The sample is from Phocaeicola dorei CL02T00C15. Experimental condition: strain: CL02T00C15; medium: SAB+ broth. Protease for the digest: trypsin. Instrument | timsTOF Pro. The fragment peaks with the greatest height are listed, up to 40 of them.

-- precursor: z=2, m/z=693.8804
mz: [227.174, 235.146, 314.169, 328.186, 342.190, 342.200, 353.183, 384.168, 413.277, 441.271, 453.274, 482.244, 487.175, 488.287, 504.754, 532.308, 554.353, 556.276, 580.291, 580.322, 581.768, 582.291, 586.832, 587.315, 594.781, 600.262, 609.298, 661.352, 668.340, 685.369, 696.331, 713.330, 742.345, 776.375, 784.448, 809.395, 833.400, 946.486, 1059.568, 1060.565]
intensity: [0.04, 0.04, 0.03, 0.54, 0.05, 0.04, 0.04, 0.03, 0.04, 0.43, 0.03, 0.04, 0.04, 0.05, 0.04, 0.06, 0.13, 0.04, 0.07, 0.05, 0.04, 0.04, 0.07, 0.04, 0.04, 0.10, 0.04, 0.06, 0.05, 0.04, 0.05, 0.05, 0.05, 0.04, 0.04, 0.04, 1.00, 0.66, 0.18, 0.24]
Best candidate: IIN(deam)VLGSDNKLAE [80%]
Fragment matches:
b2	227.174
y3-18	314.169
int(IN(deam)V)	328.186
b3	342.200
a4	413.277
b4	441.271
b5	554.353
precursor-17^2	685.369
y7	776.375
y8	833.400
y9	946.486